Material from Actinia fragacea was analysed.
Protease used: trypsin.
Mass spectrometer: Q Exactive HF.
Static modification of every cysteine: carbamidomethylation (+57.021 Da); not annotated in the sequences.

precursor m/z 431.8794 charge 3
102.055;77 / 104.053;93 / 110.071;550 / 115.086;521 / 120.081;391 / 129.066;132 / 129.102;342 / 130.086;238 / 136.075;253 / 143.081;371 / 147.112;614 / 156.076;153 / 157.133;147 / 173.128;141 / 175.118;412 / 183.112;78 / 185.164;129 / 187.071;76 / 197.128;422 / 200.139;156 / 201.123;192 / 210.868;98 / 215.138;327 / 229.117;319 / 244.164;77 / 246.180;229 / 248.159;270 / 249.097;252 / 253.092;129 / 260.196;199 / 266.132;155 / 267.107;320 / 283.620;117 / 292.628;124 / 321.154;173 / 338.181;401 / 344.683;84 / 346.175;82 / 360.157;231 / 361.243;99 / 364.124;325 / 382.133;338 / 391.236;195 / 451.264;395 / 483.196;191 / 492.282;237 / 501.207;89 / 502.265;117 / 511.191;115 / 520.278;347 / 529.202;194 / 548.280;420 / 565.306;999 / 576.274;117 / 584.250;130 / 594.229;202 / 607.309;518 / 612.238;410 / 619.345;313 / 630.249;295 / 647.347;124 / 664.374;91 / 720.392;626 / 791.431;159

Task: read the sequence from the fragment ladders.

Precursor (3+) at m/z 431.8794: neutral mass 1292.616 Da.

The y-ion series, read from the C-terminus, with a start of 19.018 (water plus a proton):
y1 175.118: +156.100 = R
y2 338.181: +163.063 = Y
y3 451.264: +113.083 = L/I
y4 565.306: +114.042 = N
y5 664.374: +99.068 = V
From the final y ion to the full peptide (MH+): 629.25 = a gap (residues unknown)

The b ions, taken from the N-terminus, build up from a proton (1.007):
b2 267.107: +266.100 = a gap, perhaps E + H
b3 382.133: +115.026 = D
b4 529.202: +147.069 = F
b5 630.249: +101.047 = T

From these steps alone: [266.100 Da]DFTVNLYR. Any L could be I.

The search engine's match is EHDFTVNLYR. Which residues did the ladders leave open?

Gap 266.100 -> EH (266.102)
Whole peptide: calculated 1292.615 Da, measured 1292.616.

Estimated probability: 99%
Peaks accounted for: 565.306: y4+ | 110.071: immonium H | 548.280: y4-NH3+ | 175.118: y1+ | 612.238: b5-H2O+ | 338.181: y2+ | 451.264: y3+ | 120.081: immonium F | 382.133: b3+ | 364.124: b3-H2O+ | 267.107: b2+ | 630.249: b5+ | 136.075: immonium Y | 249.097: b2-H2O+ | 529.202: b4+ | 201.123: TV internal | 321.154: y2-NH3+ | 173.128: TV-CO internal | 253.092: HD internal | 647.347: y5-NH3+ | 511.191: b4-H2O+ | 664.374: y5+ | 501.207: a4+ | 183.112: TV-H2O internal | 102.055: a1+